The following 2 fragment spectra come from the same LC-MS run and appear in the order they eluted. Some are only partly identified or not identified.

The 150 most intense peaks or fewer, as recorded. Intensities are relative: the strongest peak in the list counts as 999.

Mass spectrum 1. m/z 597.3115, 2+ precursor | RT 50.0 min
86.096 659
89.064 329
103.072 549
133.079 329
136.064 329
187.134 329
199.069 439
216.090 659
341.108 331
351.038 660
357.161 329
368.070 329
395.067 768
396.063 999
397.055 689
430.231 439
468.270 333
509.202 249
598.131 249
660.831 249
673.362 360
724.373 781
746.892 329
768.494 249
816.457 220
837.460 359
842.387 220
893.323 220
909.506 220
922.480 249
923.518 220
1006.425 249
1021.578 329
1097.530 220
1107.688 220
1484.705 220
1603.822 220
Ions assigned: -
First choice: no confident match
Precursor neutral mass: 1192.608 Da

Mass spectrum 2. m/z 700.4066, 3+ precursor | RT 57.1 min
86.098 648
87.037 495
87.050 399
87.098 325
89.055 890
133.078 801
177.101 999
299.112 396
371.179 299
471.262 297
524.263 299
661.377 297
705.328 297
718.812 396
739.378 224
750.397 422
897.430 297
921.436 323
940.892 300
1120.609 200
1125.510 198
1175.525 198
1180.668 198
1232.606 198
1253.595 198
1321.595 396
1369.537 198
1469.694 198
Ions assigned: -
First choice: unknown
Precursor neutral mass: 2098.198 Da

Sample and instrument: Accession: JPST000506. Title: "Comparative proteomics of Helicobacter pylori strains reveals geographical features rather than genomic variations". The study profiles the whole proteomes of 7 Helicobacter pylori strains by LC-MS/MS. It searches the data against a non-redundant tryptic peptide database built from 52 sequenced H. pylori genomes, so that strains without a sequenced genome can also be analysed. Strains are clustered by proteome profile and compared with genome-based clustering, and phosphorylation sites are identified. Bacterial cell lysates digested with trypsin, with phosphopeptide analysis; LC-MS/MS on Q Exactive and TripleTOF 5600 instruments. The digestion used trypsin.